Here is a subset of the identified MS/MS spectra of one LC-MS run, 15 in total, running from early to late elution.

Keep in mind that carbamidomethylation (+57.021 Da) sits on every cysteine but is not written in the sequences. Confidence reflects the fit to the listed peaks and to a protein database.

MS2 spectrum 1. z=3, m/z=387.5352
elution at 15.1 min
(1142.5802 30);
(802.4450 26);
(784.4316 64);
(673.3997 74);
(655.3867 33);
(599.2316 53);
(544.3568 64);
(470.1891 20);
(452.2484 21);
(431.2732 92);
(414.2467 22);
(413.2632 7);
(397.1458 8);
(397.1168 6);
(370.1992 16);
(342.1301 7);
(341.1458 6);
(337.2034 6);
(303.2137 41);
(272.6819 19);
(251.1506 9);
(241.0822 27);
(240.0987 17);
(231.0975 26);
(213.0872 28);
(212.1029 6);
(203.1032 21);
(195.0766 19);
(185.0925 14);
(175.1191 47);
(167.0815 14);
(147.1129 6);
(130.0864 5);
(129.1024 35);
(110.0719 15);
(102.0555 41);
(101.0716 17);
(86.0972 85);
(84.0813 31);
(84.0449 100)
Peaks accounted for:
84.0449  imm. E-H2O
84.0813  imm. K-NH3
86.0972  imm. L/I
101.0716  a1
102.0555  imm. E
175.1191  y1
203.1032  internal ET-CO
213.0872  internal ET-H2O
231.0975  internal ET
240.0987  b2-H2O
241.0822  b2-NH3
272.6819  y4++
303.2137  y2
337.2034  y5++
341.1458  b3-H2O
342.1301  b3-NH3
413.2632  y3-H2O
414.2467  y3-NH3
431.2732  y3
452.2484  y7++
470.1891  b4-H2O
544.3568  y4
599.2316  b5-H2O
655.3867  y5-H2O
673.3997  y5
784.4316  y6-H2O
802.4450  y6
Call: QETEEIQKR - 99%
Modifications: none | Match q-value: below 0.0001 | Stretches of unproven order: Q1-E2

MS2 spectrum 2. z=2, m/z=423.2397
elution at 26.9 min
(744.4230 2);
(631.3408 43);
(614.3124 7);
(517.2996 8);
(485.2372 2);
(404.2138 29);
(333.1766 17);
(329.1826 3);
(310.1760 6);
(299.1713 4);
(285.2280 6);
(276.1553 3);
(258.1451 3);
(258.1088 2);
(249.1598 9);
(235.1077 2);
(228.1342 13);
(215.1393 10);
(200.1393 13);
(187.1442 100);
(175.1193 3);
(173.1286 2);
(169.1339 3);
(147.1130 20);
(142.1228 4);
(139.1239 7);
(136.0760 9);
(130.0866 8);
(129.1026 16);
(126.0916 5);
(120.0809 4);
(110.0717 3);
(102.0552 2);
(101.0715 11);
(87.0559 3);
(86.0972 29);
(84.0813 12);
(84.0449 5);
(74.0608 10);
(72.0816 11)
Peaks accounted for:
74.0608  a1
84.0449  imm. E-H2O
84.0813  imm. K-NH3
86.0972  imm. L/I
87.0559  imm. N
102.0552  imm. E
129.1026  y1-H2O
130.0866  y1-NH3
147.1130  y1
187.1442  a2
200.1393  internal IN-CO
215.1393  b2
228.1342  internal IN
258.1088  internal AGE
258.1451  y2-H2O
276.1553  y2
299.1713  internal NIA
329.1826  b3
333.1766  y3
404.2138  y4
517.2996  y5
614.3124  y6-NH3
631.3408  y6
744.4230  y7
Call: TINIAGEK - 99%
Modifications: none | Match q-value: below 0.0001 | Stretches of unproven order: none

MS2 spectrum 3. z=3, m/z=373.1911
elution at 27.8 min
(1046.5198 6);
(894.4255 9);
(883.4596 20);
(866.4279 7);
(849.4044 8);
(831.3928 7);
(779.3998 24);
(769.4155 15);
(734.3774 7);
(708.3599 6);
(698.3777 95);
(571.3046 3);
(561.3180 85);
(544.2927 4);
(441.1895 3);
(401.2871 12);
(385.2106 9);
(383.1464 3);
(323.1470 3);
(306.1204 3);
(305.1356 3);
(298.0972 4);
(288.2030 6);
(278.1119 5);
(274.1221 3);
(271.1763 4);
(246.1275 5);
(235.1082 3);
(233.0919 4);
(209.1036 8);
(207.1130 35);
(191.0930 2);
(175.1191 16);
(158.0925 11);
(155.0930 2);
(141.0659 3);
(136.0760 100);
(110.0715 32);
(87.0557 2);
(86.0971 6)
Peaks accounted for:
86.0971  imm. L/I
87.0557  imm. N
110.0715  imm. H
136.0760  imm. Y
158.0925  y1-NH3
175.1191  y1
207.1130  a2
209.1036  internal AH
235.1082  b2
246.1275  internal CI-CO
271.1763  y2-NH3
274.1221  internal CI
278.1119  internal YN
288.2030  y2
298.0972  internal HC
323.1470  internal NAH
385.2106  y6++
401.2871  y3
544.2927  y4-NH3
561.3180  y4
698.3777  y5
769.4155  y6
866.4279  y7-NH3
883.4596  y7
1046.5198  y8
Call: AYNAHCILR - 99%
Modifications: only the fixed ones | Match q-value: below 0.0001 | Stretches of unproven order: none

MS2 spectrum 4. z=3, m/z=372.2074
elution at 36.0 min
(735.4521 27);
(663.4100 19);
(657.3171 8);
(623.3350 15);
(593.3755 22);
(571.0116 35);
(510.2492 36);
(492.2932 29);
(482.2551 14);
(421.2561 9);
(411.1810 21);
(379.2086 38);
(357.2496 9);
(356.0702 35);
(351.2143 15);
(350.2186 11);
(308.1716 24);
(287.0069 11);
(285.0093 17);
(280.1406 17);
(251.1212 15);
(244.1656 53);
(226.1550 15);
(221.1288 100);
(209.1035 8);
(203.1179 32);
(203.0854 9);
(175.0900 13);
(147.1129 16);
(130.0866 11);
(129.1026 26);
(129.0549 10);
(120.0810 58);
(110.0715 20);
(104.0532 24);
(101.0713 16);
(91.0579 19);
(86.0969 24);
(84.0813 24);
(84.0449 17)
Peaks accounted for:
84.0813  imm. K-NH3
86.0969  imm. L/I
104.0532  imm. M
110.0715  imm. H
120.0810  imm. F
129.1026  y1-H2O
130.0866  y1-NH3
147.1129  y1
221.1288  a2
226.1550  y2-H2O
244.1656  y2
280.1406  internal AAH
308.1716  internal AHV
350.2186  internal HVI
357.2496  y3
379.2086  internal AAHV
411.1810  internal MAAH
421.2561  internal AHVI
593.3755  y5
735.4521  y7
Call: TFMAAHVIPK - 99%
Modifications: none | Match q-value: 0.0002 | Stretches of unproven order: T1-M3, H6-V7

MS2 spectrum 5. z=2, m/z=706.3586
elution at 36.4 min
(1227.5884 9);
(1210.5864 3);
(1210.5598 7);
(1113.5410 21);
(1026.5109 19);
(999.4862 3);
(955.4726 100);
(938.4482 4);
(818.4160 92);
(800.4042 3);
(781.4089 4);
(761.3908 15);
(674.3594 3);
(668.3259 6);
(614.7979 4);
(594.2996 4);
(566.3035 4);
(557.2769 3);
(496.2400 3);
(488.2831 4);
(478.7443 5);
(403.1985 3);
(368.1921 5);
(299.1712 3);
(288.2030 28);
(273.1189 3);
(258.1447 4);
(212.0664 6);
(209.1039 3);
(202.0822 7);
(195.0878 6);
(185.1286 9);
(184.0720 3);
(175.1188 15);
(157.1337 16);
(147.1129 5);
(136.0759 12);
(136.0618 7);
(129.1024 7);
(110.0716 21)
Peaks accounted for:
110.0716  imm. H
157.1337  a2
175.1188  y1
184.0720  internal NS-H2O
185.1286  b2
195.0878  internal HG
202.0822  internal NS
209.1039  internal AH
273.1189  internal NSA
288.2030  y2
299.1712  b3
368.1921  b4-H2O
488.2831  y4
557.2769  y10++
566.3035  a6
594.2996  b6
674.3594  y5
761.3908  y6
800.4042  y7-H2O
818.4160  y7
938.4482  y8-NH3
955.4726  y8
1026.5109  y9
1113.5410  y10
1210.5598  y11-NH3
1227.5884  y11
Call: ALNSAHGSWAELR - 99%
Modifications: none | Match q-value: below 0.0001 | Stretches of unproven order: A1-L2, A10-E11

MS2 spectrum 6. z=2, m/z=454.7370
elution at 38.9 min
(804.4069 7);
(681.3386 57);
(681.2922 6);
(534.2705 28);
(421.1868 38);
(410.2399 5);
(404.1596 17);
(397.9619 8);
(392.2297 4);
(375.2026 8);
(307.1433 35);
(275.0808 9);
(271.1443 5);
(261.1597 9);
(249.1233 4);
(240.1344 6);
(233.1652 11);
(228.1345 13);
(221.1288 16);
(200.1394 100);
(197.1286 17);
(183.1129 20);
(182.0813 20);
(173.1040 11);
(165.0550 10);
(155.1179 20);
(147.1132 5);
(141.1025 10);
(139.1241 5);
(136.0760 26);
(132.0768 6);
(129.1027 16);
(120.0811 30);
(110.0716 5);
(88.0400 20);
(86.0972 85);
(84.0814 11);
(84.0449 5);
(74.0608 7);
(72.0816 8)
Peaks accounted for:
84.0814  imm. K-NH3
86.0972  imm. L/I
120.0811  imm. F
129.1027  y1-H2O
147.1132  y1
200.1394  a2
228.1345  b2
233.1652  internal IF-CO
261.1597  internal IF
275.0808  internal NC
307.1433  y2
375.2026  b3
404.1596  y3-NH3
421.1868  y3
534.2705  y4
681.3386  y5
Call: NIFLNCK - 99%
Modifications: only the fixed ones | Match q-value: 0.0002 | Stretches of unproven order: N1-I2

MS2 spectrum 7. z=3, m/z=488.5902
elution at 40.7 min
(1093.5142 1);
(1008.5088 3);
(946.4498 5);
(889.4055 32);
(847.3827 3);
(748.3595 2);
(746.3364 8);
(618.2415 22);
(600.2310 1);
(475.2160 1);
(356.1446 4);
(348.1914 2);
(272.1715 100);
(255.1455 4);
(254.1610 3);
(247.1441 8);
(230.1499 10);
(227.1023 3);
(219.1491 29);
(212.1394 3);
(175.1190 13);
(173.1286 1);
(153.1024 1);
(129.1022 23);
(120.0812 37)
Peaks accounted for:
120.0812  imm. F
175.1190  y1
212.1394  internal TK-H2O
219.1491  a2
227.1023  internal PE
230.1499  internal TK
247.1441  b2
254.1610  y2-H2O
255.1455  y2-NH3
272.1715  y2
348.1914  internal FVT
356.1446  internal PEE
618.2415  internal PEEFD
889.4055  y7
Call: VFVTKPEEFDPR - 90%
Modifications: none | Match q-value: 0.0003 | Stretches of unproven order: V1-F2, V3-K5, P6-D10

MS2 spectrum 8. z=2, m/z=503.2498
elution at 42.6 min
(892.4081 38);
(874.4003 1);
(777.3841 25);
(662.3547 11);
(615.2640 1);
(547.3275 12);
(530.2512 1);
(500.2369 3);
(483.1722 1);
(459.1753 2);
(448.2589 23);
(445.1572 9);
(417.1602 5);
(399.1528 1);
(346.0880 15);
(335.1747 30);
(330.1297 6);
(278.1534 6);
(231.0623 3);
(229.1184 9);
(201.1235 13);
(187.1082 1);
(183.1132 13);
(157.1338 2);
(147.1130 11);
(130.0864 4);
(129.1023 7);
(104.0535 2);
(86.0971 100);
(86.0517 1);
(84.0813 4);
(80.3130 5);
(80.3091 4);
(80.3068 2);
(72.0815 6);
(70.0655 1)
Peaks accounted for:
72.0815  imm. V
84.0813  imm. K-NH3
86.0971  imm. L/I
104.0535  imm. M
129.1023  y1-H2O
130.0864  y1-NH3
147.1130  y1
201.1235  a2
229.1184  b2
231.0623  internal DD
278.1534  y2
330.1297  internal DDV
335.1747  y3
346.0880  internal DDD
445.1572  internal DDDV
448.2589  y4
459.1753  b4
547.3275  y5
662.3547  y6
777.3841  y7
874.4003  y8-H2O
892.4081  y8
Call: LDDDVIGMK - 95%
Modifications: none | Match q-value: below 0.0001 | Stretches of unproven order: none

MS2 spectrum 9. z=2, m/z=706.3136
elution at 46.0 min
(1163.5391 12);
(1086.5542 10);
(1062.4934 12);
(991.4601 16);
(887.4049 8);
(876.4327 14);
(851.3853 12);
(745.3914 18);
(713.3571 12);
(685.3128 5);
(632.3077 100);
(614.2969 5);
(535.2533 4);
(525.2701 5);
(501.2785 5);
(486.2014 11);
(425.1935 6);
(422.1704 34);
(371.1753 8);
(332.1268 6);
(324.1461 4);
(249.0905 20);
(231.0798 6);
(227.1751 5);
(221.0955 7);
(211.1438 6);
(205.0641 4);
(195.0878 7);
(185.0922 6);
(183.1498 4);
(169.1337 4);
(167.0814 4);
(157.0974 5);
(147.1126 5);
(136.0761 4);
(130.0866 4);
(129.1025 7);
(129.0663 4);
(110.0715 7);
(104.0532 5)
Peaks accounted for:
104.0532  imm. M
129.1025  y1-H2O
130.0866  y1-NH3
147.1126  y1
183.1498  internal LP-CO
185.0922  b2-CH4SO
211.1438  internal LP
221.0955  a2
231.0798  b2-H2O
249.0905  b2
332.1268  b3-H2O
371.1753  internal PIC
422.1704  y3
486.2014  internal PICD
535.2533  y4
614.2969  y5-H2O
632.3077  y5
745.3914  y6
876.4327  y7
991.4601  y8
1062.4934  y9
1163.5391  y10
Call: M[Oxidation]TTADMLPICDK - 90%
Modifications: oxidation on M1 | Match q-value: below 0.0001 | Stretches of unproven order: M1-T2, C10-D11

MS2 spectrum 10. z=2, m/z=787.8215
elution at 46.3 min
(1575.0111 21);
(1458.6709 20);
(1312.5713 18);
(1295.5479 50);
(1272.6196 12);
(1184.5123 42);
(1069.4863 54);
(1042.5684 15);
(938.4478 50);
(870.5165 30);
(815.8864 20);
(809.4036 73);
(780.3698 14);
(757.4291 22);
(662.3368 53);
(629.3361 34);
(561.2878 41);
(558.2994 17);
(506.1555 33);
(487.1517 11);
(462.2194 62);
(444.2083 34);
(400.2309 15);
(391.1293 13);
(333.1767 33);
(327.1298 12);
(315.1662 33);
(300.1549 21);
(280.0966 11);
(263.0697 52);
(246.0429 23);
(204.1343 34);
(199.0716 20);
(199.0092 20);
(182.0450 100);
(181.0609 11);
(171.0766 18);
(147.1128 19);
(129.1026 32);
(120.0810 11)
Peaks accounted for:
120.0810  imm. F
129.1026  y1-H2O
147.1128  y1
199.0716  b2-CH4SO
204.1343  y2
263.0697  b2
315.1662  y3-H2O
327.1298  b3-CH4SO
333.1767  y3
391.1293  b3
444.2083  y4-H2O
462.2194  y4
506.1555  b4
561.2878  y5
662.3368  y6
809.4036  y7
938.4478  y8
1069.4863  y9
1184.5123  y10
1295.5479  y11-NH3
1312.5713  y11
Call: DM[Oxidation]QDMEFTVEEGK - 99%
Modifications: oxidation on M2 | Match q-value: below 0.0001 | Stretches of unproven order: D1-M2
Apparently also in the isolation window: ADIAQSFATADDDGDIKAGTPAGR/3 at m/z 788.38, with b3 300.1549, y4 400.2309, y6 558.2994, y7 629.3361, y8 757.4291, y9 870.5165, y11 1042.5684, y13 1272.6196

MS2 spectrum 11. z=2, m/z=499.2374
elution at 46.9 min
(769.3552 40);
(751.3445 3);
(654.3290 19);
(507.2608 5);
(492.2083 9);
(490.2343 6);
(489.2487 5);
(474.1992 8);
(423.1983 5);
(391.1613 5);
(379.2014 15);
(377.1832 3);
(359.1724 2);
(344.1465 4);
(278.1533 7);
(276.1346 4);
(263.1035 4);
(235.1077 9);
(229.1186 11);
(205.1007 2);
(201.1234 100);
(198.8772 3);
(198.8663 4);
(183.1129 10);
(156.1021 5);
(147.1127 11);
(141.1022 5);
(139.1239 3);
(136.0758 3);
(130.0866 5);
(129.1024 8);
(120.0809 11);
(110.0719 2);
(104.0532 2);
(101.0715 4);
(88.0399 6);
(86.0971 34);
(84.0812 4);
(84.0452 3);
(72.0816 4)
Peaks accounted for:
84.0452  imm. Q-NH3
84.0812  imm. K-NH3
86.0971  imm. L/I
88.0399  a1
101.0715  imm. Q
104.0532  imm. M
120.0809  imm. F
129.1024  y1-H2O
130.0866  y1-NH3
147.1127  y1
201.1234  a2
229.1186  b2
235.1077  internal DF-CO
263.1035  internal DF
276.1346  internal FQ
278.1533  y2
344.1465  b3
359.1724  internal FQT-H2O
377.1832  internal FQT
379.2014  y3
391.1613  internal DFQ
489.2487  y4-H2O
490.2343  precursor-H2O++
492.2083  internal DFQT
507.2608  y4
654.3290  y5
751.3445  y6-H2O
769.3552  y6
Call: DLDFQTMK - 99%
Modifications: none | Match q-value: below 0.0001 | Stretches of unproven order: D1-L2

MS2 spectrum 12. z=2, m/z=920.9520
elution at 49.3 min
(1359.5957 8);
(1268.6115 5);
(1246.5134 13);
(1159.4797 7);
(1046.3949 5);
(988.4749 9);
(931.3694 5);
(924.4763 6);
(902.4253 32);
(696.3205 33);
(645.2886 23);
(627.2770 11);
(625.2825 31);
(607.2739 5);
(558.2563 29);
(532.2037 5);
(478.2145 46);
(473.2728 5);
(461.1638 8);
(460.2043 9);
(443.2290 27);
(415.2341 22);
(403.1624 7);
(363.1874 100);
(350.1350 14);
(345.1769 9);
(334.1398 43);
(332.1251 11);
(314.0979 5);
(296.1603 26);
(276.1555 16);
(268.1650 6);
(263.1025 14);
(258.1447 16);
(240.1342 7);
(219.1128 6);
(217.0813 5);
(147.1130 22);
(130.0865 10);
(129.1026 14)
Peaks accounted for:
129.1026  y1-H2O
130.0865  y1-NH3
147.1130  y1
268.1650  b3
931.3694  y8
1046.3949  y9
1159.4797  y10
1246.5134  y11
1359.5957  y12
Call: GPITLLSLDNCSHNGDK - 90%
Modifications: only the fixed ones | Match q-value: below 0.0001 | Stretches of unproven order: G1-I3, T4-L5, N10-D16

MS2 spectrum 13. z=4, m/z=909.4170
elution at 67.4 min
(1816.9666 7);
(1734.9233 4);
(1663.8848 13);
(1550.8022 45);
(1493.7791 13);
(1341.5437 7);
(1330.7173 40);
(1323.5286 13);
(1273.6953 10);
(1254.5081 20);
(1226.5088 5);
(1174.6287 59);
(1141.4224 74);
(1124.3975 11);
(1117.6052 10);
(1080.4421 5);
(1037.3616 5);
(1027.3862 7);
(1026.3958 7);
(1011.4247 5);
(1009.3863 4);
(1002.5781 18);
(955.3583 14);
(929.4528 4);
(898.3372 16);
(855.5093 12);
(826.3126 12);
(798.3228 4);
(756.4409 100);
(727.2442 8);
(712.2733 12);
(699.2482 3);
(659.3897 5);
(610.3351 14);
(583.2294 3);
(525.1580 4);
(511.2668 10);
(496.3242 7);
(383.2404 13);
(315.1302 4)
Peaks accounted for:
315.1302  b3
383.2404  y3
496.3242  y4
511.2668  internal PYLH
610.3351  internal PYLHV
659.3897  y5
699.2482  a6
727.2442  b6
756.4409  y6
798.3228  a7
826.3126  b7
855.5093  y7
898.3372  b17-H2O++
955.3583  b8
1002.5781  y8
1026.3958  b9
1117.6052  y9
1124.3975  b10-NH3
1141.4224  b10
1174.6287  y10
1226.5088  a11
1254.5081  b11
1273.6953  y11
1323.5286  b12-H2O
1330.7173  y12
1341.5437  b12
1493.7791  y13
1550.8022  y14
1663.8848  y15
1734.9233  y16
Call: NEADCHVEADISANDDGSALGYGVGDFVPYLHVK - 99%
Modifications: only the fixed ones | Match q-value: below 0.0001 | Stretches of unproven order: N1-A3, D4-H6, A13-S18, H32-K34

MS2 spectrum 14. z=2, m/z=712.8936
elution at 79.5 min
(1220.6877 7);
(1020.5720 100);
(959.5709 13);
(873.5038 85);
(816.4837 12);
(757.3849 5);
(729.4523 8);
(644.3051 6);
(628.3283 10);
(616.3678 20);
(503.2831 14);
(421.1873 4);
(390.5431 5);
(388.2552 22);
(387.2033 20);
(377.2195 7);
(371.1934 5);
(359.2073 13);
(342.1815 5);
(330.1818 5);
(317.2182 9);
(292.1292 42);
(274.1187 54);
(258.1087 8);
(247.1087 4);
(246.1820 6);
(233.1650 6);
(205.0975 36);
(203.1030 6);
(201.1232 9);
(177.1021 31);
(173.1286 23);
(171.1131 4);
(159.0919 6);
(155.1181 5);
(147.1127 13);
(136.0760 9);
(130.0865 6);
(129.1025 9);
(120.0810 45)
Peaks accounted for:
120.0810  imm. F
129.1025  y1-H2O
130.0865  y1-NH3
147.1127  y1
171.1131  internal AV
173.1286  internal SI-CO
177.1021  a2
201.1232  internal SI
205.0975  b2
246.1820  y2
258.1087  internal DAA
274.1187  b3-H2O
292.1292  b3
317.2182  y3
371.1934  internal LDAA
387.2033  b4-H2O
388.2552  y4
503.2831  y5
616.3678  y6
729.4523  y7
816.4837  y8
873.5038  y9
1020.5720  y10
1220.6877  y12
Call: GFSIFGSILDAAVK - 99%
Modifications: none | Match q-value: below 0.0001 | Stretches of unproven order: G1-F2

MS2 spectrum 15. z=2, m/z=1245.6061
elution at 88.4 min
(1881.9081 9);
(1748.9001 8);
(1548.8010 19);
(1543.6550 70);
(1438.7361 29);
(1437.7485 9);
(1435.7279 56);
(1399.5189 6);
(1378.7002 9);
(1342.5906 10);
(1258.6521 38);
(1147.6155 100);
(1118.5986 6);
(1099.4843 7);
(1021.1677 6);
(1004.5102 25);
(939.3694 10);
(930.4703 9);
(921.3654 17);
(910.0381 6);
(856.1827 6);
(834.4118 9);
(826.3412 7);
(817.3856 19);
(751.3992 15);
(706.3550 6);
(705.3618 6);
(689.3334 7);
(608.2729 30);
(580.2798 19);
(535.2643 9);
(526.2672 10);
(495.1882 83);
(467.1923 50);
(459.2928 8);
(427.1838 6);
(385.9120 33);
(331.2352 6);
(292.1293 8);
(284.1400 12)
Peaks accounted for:
284.1400  internal PW
292.1293  internal YQ
331.2352  y3
459.2928  y4
467.1923  a4
495.1882  b4
526.2672  internal PWLE
580.2798  a5
608.2729  b5
689.3334  internal PWLEY
751.3992  y6
817.3856  internal PWLEYQ
921.3654  b8-H2O
939.3694  b8
1147.6155  y9
1258.6521  y10-NH3
1438.7361  y11
Call: [Gln->pyro-Glu]-QGYYIDDTIYQPWLEYQIAK - 90%
Modifications: cyclisation to pyroglutamate on the N-terminus | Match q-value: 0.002 | Stretches of unproven order: Q1-Y4, D6-T8, Y10-Q11, P12-L14, E15-Y16, I18-K20

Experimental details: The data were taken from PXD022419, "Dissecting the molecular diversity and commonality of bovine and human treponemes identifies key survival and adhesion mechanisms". Conditions of this sample: organism: Treponema phagedenis; material: cell pellet. Proteins were proteolysed with trypsin. The data come from Q Exactive.